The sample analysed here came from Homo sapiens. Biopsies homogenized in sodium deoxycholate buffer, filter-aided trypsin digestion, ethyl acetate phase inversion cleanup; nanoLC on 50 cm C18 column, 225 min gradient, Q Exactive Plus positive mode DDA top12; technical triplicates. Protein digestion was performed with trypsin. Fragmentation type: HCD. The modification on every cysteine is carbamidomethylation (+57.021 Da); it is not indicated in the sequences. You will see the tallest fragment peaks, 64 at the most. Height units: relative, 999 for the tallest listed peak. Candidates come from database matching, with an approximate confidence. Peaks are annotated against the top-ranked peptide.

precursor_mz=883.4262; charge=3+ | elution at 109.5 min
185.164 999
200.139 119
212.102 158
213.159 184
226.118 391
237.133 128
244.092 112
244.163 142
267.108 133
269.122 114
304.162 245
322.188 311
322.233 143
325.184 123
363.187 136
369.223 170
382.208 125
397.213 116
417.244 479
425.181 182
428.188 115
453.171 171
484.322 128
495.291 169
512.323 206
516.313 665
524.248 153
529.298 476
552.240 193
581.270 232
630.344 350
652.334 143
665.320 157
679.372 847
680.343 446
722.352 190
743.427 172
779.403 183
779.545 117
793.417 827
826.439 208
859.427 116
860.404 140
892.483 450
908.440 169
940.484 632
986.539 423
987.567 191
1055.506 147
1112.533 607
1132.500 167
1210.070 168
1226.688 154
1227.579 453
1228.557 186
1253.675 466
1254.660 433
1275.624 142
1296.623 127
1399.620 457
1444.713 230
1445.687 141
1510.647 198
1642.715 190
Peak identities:
  185.164 a2
  679.372 y5
  793.417 b7
  516.313 y4
  940.484 y7
  1112.533 y9
  417.244 y3
  1399.620 y12
  1227.579 y10
  892.483 b8
  304.162 y2
  826.439 y6
  1510.647 y13-NH3
  987.567 b9-H2O
  1642.715 y14
  1228.557 b22-NH3++
  213.159 b2
  425.181 internal NFY
  453.171 internal ADEH
  524.248 internal NFYV
  1055.506 y8
  267.108 internal EH
  237.133 internal HV
  200.139 internal KA
  397.213 b7++
  244.092 internal DQ
Possible sequences:
1) IVKADEHVIDQGDDGDNFYVIER as its M+1 isotope | 0.90
Mods: none